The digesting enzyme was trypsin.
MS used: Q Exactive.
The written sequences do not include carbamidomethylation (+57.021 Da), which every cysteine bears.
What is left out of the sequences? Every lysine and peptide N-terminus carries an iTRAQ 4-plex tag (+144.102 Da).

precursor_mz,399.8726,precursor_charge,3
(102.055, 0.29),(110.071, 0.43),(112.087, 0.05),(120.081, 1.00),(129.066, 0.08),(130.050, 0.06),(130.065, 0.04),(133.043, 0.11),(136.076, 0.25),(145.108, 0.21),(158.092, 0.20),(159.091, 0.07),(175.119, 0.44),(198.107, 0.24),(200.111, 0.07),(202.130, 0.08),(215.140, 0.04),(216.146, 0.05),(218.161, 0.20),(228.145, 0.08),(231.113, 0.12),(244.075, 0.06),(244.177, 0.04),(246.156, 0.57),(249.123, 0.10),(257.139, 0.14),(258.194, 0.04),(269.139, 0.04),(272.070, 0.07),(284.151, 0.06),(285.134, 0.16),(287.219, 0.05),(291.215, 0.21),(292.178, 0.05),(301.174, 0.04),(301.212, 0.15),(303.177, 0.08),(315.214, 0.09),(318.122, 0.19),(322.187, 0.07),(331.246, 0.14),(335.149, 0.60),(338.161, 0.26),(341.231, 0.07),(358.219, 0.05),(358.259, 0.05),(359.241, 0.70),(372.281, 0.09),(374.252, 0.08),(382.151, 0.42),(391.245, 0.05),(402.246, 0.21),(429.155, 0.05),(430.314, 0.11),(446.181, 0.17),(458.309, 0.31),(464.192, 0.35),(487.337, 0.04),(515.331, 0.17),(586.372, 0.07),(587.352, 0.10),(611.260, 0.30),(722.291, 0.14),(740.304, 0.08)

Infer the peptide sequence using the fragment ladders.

With a charge of 3+, the precursor at m/z 399.8726 amounts to 1196.596 Da as a neutral molecule.

The y ions, taken from the C-terminus, build up from water plus a proton (19.018):
y1 175.119: +156.101 = R
y2 335.149: +160.030 = C(+57.02)
y3 464.192: +129.043 = E
y4 611.260: +147.068 = F
y5 740.304: +129.044 = E
Last y ion to MH+: 457.30 = an unresolved gap

b-ion series, N-terminus onward, starting at 1.007 (a proton):
b1 246.156: +245.149 = T with the terminal +144.10
b2 359.241: +113.085 = L/I
b3 458.309: +99.068 = V
b4 587.352: +129.043 = E

We match the spectrum to TIVEFECR, calculated mass 1196.598 Da. Telling L from I takes more than these masses.

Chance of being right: 99%
Identified fragments: y1 175.119 | y2 335.149 | y3 464.192 | y4 611.260 | y5 740.304 | b1 246.156 | b2 359.241 | b3 458.309 | b4 587.352 | y1-NH3 158.092 | y2-NH3 318.122 | y3-H2O 446.181 | y5-H2O 722.291 | b2-H2O 341.231 | a1 218.161 | a2 331.246 | a3 430.314 | Imm-E 102.055 | Imm-R-NH3 112.087 | Imm-F 120.081 | Imm-C(cam) 133.043 | tag ion 145.108